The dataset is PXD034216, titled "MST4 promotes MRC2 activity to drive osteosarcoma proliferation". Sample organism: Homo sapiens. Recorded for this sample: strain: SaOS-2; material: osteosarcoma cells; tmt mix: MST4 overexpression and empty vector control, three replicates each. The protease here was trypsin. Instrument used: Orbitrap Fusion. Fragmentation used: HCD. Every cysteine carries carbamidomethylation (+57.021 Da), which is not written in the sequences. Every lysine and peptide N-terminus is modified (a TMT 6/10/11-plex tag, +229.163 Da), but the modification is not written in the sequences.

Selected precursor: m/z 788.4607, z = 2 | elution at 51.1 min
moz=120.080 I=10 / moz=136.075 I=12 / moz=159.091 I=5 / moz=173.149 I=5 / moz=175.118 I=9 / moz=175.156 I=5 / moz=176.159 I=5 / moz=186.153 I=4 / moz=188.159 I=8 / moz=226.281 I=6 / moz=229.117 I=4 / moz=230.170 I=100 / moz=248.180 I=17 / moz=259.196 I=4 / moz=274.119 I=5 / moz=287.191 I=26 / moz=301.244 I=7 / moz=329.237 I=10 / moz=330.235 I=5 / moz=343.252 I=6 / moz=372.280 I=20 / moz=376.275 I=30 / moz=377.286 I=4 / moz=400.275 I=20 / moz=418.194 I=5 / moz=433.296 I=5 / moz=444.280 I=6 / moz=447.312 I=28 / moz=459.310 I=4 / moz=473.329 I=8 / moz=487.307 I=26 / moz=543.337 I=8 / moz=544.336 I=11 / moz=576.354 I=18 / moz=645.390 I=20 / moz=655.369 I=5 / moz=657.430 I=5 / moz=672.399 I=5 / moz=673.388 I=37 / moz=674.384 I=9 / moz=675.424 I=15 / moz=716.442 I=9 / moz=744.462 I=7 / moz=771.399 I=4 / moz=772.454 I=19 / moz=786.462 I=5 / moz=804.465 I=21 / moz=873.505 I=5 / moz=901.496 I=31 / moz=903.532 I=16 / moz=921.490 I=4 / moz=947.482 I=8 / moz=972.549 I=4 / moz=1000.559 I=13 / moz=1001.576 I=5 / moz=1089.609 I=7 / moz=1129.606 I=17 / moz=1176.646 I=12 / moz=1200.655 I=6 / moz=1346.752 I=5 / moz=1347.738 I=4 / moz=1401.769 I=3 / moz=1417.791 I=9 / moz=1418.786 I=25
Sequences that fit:
- GISWVEVEAK (near certain)
Chemical formula: C67[13C]8H120N14[15N]2O20
Calculated mass: 1574.9074 Da
Explained intensity: 66%
Bonds covered: 9 of 9
Protein's organism: Homo sapiens
Precursor neutral mass: 1574.907 Da
Peak identities:
whole tag 230.170
b4 673.388
b6 901.496
y1 376.275
y2 447.312
b1 287.191
b3 487.307
y5 804.465
a2 372.280
b2 400.275
a4 645.390
b5 772.454
y3 576.354
b8 1129.606
y6 903.532
y4 675.424
b7 1000.559
y8 1176.646
y7 1089.609
a5 744.462
Imm-W 159.091
b4-H2O 655.369
a6 873.505
internal SW 274.119
a1 259.196
internal VE 229.117
a3 459.310